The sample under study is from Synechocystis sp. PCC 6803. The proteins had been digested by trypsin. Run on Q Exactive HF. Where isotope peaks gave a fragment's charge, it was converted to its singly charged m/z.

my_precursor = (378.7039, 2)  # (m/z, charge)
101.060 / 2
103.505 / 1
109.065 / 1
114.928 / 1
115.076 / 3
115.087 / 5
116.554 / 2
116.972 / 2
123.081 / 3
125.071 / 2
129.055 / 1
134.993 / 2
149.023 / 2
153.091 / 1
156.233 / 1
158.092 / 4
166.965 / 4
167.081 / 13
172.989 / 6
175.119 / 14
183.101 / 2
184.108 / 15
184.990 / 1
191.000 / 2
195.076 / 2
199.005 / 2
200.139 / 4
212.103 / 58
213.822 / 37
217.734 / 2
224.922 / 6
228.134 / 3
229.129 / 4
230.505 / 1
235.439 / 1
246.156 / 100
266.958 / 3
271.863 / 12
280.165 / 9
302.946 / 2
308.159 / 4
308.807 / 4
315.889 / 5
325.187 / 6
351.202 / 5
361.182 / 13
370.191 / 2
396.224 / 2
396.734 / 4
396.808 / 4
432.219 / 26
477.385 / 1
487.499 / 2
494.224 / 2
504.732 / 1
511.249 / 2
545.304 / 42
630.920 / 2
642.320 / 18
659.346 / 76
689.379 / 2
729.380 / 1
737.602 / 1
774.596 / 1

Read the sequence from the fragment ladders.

The precursor appears at m/z 378.7039 with charge 2+; its neutral mass is 755.393 Da.

Reading the y ions from the C-terminus, with water plus a proton (19.018) as the start:
y1 175.119: +156.101 = R
y2 246.156: +71.037 = A
y3 361.182: +115.026 = D
y4 432.219: +71.037 = A
y5 545.304: +113.085 = L/I
y6 659.346: +114.042 = N
Going from the last y ion to the whole peptide (MH+): 97.05 = P

b series, reading in from the N-terminus, initial value a proton (1.007):
b2 212.103: +211.096 = a mass that would fit N + P
b3 325.187: +113.084 = L/I
b4 396.224: +71.037 = A
b5 511.249: +115.025 = D
MH+ less water exceeds the last b ion by 227.14, corresponding to a mass that would fit A + R, or L/I + N, or Q + V

Answer: the peptide is PNIADAR, with calculated mass 755.393 Da. The mass differences alone cannot distinguish L from I.

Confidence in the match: 0.99
Labelled peaks: 246.156 [y2] | 659.346 [y6] | 212.103 [b2] | 545.304 [y5] | 432.219 [y4] | 642.320 [y6-NH3] | 184.108 [a2] | 175.119 [y1] | 361.182 [y3] | 325.187 [b3] | 158.092 [y1-NH3] | 229.129 [y2-NH3] | 308.159 [b3-NH3] | 200.139 [int. NI-CO] | 228.134 [int. NI] | 511.249 [b5] | 195.076 [b2-NH3] | 494.224 [b5-NH3] | 396.224 [b4] | 370.191 [p-NH3²⁺]